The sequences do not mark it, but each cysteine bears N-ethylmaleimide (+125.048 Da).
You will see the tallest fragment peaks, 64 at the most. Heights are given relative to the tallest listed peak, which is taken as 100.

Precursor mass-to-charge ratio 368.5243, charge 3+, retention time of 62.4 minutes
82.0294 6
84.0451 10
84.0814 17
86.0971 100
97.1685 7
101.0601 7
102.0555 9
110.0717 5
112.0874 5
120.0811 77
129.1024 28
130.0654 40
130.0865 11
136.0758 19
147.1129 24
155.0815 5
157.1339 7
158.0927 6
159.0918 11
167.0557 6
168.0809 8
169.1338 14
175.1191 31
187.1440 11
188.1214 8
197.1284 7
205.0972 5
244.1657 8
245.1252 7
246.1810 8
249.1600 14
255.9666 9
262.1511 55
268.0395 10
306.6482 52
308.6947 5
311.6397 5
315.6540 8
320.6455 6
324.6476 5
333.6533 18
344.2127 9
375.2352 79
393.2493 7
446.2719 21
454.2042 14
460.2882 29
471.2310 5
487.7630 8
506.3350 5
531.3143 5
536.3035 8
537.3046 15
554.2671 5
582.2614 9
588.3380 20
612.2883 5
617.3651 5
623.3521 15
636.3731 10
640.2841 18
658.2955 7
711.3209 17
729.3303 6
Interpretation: EARDWAISR (confidence 0.99)
Mods: none | Molecular formula: C47H74N16O15 | Explained intensity: 41% | Backbone bonds with an ion: 5 of 8 | Measured neutral mass: 1102.551 Da | Stretches of unproven order: A2-W5
Annotated peaks:
m/z 84.0451: imm. E-H2O
m/z 86.0971: imm. L/I
m/z 102.0555: a1
m/z 112.0874: imm. R-NH3
m/z 158.0927: y1-NH3
m/z 159.0918: imm. W
m/z 175.1191: y1
m/z 188.1214: y3^2
m/z 245.1252: y2-NH3
m/z 262.1511: y2
m/z 320.6455: b5-H2O^2
m/z 375.2352: y3
m/z 446.2719: y4
m/z 454.2042: b4-H2O
m/z 487.7630: y8^2
m/z 640.2841: b5-H2O
m/z 658.2955: b5
m/z 711.3209: b6-H2O
m/z 729.3303: b6

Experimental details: Sample organism: Drosophila melanogaster. Conditions of this sample: strain: S2R+; material: cells; genotype: control knockdown (lacZ dsRNA). Protease used: trypsin. Spectra were recorded on Q Exactive Plus using HCD fragmentation.